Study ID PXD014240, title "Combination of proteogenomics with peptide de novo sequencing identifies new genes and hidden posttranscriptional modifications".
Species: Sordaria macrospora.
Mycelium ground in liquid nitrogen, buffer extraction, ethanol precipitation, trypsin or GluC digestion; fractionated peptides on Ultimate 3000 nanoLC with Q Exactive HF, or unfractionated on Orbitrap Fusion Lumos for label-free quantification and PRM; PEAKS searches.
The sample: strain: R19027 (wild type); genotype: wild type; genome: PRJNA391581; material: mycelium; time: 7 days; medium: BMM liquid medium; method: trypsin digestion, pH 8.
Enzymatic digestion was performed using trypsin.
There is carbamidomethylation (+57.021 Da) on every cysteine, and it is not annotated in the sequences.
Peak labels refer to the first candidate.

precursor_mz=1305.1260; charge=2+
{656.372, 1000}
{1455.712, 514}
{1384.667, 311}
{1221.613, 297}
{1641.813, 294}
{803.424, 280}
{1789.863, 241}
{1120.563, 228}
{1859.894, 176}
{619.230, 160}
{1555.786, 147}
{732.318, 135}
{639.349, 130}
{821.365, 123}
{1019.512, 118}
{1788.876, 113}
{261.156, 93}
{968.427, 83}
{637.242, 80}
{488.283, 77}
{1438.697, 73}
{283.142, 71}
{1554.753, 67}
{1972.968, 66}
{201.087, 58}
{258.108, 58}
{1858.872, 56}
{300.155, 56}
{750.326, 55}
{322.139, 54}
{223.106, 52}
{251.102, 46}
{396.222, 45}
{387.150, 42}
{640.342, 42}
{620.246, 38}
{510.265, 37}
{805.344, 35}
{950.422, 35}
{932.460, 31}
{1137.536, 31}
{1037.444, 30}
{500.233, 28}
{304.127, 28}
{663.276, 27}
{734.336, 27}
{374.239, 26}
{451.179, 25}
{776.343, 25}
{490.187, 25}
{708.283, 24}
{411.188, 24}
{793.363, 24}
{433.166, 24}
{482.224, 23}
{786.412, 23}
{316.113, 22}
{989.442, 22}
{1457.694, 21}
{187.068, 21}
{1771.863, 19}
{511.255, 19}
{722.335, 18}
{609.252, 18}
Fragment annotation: 261.156 is y2, 374.239 is y3, 488.283 is y4, 656.372 is y6, 1019.512 is y9, 1120.563 is y10, 1221.613 is y11, 1384.667 is y12, 1455.712 is y13, 1554.753 is y14, 1641.813 is y15, 1788.876 is y16, 1859.894 is y17, 1972.968 is y18, 251.102 is b2, 322.139 is b3, 451.179 is b4, 637.242 is b6, 750.326 is b7, 821.365 is b8, 968.427 is b9, 639.349 is y6-NH3, 786.412 is y7-NH3, 1438.697 is y13-NH3, 1771.863 is y16-NH3, 304.127 is b3-H2O, 433.166 is b4-H2O, 490.187 is b5-H2O, 619.230 is b6-H2O, 732.318 is b7-H2O, 950.422 is b9-H2O, 1037.444 is b10-H2O, 223.106 is a2, 609.252 is a6, 722.335 is a7, 201.087 is internal-AE, 258.108 is internal-AEG, 283.142 is internal-PAN, 300.155 is internal-GEL, 316.113 is internal-EGE, 387.150 is internal-AEGE, 396.222 is internal-PANL, 510.265 is internal-PANLN
Peptide candidates:
1) SYAEGELAFSVAYTTSEFPANLNK (almost certain)
Formula: C118H173N27O40; Intensity explained: 81%; Cleavages seen: 17 of 23; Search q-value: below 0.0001; Source protein: Cupin type-2 domain-containing protein (SMACR_03348, A0A8S8ZK08); Protein's organism: Sordaria macrospora; Order not shown by the fragments: S1-Y2, G5-E6, S16-F18, P19-A20, N23-K24